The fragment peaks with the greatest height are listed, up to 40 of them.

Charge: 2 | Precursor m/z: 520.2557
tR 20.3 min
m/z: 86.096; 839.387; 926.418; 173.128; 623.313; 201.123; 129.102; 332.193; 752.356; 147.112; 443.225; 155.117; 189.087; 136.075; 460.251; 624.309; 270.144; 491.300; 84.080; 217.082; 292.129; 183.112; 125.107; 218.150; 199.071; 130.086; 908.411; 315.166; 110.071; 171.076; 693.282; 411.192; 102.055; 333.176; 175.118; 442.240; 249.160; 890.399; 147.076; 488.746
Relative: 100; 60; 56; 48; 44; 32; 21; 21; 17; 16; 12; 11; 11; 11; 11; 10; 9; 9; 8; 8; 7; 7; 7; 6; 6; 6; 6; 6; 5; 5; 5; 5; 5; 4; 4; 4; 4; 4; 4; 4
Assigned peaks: 147.112 (y(1)); 218.150 (y(2)); 332.193 (y(3)); 460.251 (y(4)); 623.313 (y(5)); 752.356 (y(6)); 839.387 (y(7)); 926.418 (y(8)); 201.123 (b(2)); 129.102 (y(1)-H2O); 130.086 (y(1)-NH3); 315.166 (y(3)-NH3); 442.240 (y(4)-H2O); 443.225 (y(4)-NH3); 411.192 (y(7)-H2O(2+)); 908.411 (y(8)-H2O); 183.112 (b(2)-H2O); 270.144 (b(3)-H2O); 173.128 (a(2)); 189.087 (internal SE-CO); 199.071 (internal SE-H2O); 217.082 (internal SE); 292.129 (internal YQ); 84.080 (imm. K-NH3); 86.096 (imm. L/I); 102.055 (imm. E); 136.075 (imm. Y)
Proposed sequence: LSSEYQNAK
Estimated confidence: 0.99
Modified residues: none | Molecular formula: C44H70N12O17 | Calculated mass: 1038.4982 Da | Mass error: -1.3 ppm | Matched intensity: 88% | Cleavages seen: 8 of 8 | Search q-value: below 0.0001 | Precursor neutral mass: 1038.497 Da | Order taken from the database: none

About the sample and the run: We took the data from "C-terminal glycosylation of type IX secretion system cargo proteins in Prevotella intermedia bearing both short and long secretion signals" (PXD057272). Sample origin: Prevotella intermedia ATCC 25611 = DSM 20706. The sample: strain: ATCC 25611; medium: brain-heart infusion and tryptic soy broth with hemin, vitamin K and cysteine; time: 24 h growth. Peptides were generated by digestion with trypsin. Tandem mass spectra were obtained on Orbitrap Fusion Lumos.